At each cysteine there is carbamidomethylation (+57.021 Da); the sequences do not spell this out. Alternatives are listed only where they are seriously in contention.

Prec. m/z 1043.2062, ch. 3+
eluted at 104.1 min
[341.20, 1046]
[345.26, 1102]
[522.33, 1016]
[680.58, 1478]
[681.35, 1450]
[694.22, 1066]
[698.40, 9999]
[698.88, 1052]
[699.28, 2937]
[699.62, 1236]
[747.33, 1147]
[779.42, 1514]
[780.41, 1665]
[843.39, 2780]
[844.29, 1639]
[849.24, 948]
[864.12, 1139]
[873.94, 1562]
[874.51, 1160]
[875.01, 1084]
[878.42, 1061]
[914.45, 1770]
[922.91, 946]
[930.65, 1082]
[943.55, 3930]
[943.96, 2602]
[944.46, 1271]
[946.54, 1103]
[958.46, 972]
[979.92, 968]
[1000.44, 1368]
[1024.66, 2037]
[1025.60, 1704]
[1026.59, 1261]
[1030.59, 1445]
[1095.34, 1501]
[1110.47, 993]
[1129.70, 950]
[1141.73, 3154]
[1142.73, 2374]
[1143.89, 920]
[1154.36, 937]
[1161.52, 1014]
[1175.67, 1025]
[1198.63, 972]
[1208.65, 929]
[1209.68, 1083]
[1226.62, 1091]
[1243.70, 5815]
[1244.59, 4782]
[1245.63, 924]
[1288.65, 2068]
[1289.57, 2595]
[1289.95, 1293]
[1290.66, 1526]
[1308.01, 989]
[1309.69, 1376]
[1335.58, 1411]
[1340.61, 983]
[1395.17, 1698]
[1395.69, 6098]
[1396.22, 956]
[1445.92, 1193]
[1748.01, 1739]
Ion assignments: {"1243.70": "b11", "1244.59": "b11 M+1", "1141.73": "y11", "1142.73": "y11 M+1", "1288.65": "y12", "1024.66": "y10-H2O", "1395.17": "y25^2", "779.42": "b7", "680.58": "b6", "1000.44": "y18^2 or y27^3", "747.33": "y7", "864.12": "b15^2", "345.26": "y3", "1226.62": "b11-NH3", "878.42": "b8", "1340.61": "b12"}
Likeliest peptide: (fo)-TPLPDQVVIHDPKEELFVPPTTSVDPTK [0.40]
Neutral mass: 3126.597 Da

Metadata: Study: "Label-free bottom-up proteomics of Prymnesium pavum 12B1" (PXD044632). The biological material was derived from Prymnesium parvum. Bottom-up label-free proteomics of the haptophyte alga Prymnesium parvum strain 12B1, aimed at finding tryptic peptides that confirm expression of the putative giant PKZILLA polyketide synthase proteins. One cell pellet was digested and injected three times as technical replicates. Recorded for this sample: strain: 12B1; material: lyophilized cell pellet; extract: tryptic peptides (urea/SDS lysate). Digestion of the proteins employed trypsin. Mass spectrometer: Orbitrap Fusion. Fragmentation method: CID. Fragments were measured at unit resolution, so match them within 0.5 m/z.